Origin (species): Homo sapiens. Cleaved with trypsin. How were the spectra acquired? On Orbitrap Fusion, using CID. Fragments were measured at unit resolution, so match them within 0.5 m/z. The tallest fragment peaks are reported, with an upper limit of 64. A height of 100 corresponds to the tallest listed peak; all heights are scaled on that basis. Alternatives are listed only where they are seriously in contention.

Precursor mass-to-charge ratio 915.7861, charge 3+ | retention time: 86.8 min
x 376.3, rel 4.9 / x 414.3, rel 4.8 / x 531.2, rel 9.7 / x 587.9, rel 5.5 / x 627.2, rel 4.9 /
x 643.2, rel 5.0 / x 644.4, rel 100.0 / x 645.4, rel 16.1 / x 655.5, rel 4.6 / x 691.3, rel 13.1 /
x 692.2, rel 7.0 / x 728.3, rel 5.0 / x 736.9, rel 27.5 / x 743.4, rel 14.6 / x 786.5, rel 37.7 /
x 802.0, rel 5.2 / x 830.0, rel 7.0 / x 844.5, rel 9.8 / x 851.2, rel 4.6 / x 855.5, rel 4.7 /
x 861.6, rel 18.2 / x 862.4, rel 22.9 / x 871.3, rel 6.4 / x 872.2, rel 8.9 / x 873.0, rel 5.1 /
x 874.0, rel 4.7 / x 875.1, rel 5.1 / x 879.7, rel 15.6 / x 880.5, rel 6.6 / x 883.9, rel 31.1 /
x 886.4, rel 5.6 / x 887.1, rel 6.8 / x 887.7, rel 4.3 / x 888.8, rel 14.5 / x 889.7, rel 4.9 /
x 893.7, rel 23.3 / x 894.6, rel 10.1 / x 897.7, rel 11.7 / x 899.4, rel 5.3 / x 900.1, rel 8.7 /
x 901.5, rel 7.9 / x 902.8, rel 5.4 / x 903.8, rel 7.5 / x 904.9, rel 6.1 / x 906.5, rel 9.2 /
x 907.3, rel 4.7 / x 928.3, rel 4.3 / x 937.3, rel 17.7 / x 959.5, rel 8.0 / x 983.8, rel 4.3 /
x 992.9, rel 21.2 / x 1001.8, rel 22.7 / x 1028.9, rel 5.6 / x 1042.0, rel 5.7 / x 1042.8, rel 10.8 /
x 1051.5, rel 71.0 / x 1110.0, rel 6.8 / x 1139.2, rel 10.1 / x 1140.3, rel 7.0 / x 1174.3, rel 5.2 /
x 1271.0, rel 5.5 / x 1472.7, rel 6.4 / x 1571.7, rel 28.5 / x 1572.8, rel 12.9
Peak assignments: 376.3 -> y1+, 587.9 -> y9++, 644.4 -> y4+, 645.4 -> y4+ isotope, 736.9 -> b10++, 743.4 -> y5+, 786.5 -> b11++, 830.0 -> b12++, 855.5 -> y6-NH3+, 893.7 -> b13++, 901.5 -> b6-H2O+, 937.3 -> b14++, 959.5 -> y7+, 992.9 -> b15-H2O++, 1001.8 -> b15++, 1051.5 -> b16++, 1472.7 -> b10+, 1571.7 -> b11+, 1572.8 -> b11+ isotope
Top candidate: [TMT6plex]-VFAEDQDM[Oxidation]QYVSQSEVPNGK[TMT6plex]
Confidence: 0.90
Modified residues: a TMT 6/10/11-plex tag on the N-terminus, oxidation on M8 and a TMT 6/10/11-plex tag on K20
Elemental formula: C113[13C]8H187N27[15N]2O41S
Mass error: -0.2 ppm
Share of listed intensity explained: 54%
Protein: SWI/SNF-related matrix-associated actin-dependent regulator of chromatin subfamily A containing DEAD/H box 1 (SMARCAD1, Q9H4L7)
Protein positions: 291-310
Observed mass: 2744.336 Da
Stretches of unproven order: V1-Y10, P17-G19